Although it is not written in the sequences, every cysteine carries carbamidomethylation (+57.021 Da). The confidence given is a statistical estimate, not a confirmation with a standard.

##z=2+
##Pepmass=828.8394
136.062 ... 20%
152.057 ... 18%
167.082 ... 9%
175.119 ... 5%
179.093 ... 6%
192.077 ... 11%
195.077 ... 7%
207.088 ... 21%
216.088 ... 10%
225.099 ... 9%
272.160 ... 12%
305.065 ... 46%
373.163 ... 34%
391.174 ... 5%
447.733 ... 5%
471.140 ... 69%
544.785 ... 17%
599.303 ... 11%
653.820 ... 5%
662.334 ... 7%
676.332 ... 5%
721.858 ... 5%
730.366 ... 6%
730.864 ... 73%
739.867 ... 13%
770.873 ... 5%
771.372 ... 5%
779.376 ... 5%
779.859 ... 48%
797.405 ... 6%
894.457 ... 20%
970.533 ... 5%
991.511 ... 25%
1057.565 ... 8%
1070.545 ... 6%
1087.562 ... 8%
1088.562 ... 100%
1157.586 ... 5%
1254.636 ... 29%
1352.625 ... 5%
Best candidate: HS(ph)PS(ph)PPPPTPTESR(+10)
Confidence: 0.99
Also possible: none found
Theoretical neutral mass: 1655.6621 Da | Precursor error: +1.3 ppm | Source protein: SWI/SNF complex subunit SMARCC1 (SMARCC1, Q92922) | Position in protein: 327-340 | Observed mass: 1655.664 Da | Residues the ladder does not order: H1-S2, P3-S4, P8-T9, P10-E12, S13-R14
Fragment annotation: b2-H3PO4 = 207.088, y2 = 272.160, b2 = 305.065, y8 2+ = 447.733, b4-H3PO4 = 471.140, y10 2+ = 544.785, y5 = 599.303, p-H3PO4 2+ = 779.859, y7 = 797.405, y8 = 894.457, y9 = 991.511, y10-H2O = 1070.545, y10 = 1088.562, y11-H3PO4 = 1157.586, y12-H3PO4 = 1254.636, y12 = 1352.625

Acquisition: Material from Homo sapiens was analysed. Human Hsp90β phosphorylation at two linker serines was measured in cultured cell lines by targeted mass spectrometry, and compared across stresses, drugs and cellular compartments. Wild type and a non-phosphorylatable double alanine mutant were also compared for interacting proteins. Measured on Orbitrap Fusion.